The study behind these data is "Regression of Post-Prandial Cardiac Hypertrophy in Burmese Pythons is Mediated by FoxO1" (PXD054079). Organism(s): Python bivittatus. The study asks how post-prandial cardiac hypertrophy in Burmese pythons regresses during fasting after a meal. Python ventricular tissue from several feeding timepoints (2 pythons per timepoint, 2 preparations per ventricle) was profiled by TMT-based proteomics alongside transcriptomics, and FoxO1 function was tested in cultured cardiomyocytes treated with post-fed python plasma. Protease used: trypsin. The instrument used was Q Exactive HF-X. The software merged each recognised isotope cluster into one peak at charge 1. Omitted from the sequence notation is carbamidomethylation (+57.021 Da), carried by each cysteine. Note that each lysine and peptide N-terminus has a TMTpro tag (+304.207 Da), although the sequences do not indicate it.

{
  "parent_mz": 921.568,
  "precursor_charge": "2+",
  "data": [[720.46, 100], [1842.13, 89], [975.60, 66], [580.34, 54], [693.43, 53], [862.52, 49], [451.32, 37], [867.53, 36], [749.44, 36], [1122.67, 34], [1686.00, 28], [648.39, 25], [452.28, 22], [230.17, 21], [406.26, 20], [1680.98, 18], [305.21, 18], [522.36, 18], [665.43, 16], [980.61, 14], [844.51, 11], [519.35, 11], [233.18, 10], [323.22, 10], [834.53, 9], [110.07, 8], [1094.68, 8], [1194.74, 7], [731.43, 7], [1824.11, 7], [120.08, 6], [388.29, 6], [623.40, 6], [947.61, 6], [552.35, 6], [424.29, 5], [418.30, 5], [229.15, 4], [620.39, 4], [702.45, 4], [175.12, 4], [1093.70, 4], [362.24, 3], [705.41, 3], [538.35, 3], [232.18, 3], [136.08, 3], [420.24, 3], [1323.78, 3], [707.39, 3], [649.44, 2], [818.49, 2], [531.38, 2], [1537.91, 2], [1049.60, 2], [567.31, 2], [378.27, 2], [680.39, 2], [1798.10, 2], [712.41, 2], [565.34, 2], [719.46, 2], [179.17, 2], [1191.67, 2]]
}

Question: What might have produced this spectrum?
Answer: TLETLLFPTAK (very strong, 99%)

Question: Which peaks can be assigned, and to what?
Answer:
720.46	y4
1842.13	p
975.60	b6
862.52	b5
451.32	y1
867.53	y5
749.44	b4
1122.67	b7
648.39	b3
406.26	b1
305.21	cleaved tag
522.36	y2
980.61	y6
844.51	b5-H2O
519.35	b2
834.53	a5
1094.68	a7
1194.74	y8
731.43	b4-H2O
120.08	immonium F
623.40	y3
947.61	a6
620.39	a3
702.45	y4-H2O
1093.70	y7
1323.78	y9
378.27	a1

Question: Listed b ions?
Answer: b1, b2, b3, b4, b5, b6 and b7.

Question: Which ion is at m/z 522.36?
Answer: For m/z 522.36, the assignment is y2: the last 2 residues (AK), charge 1+.

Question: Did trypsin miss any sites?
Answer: There are none.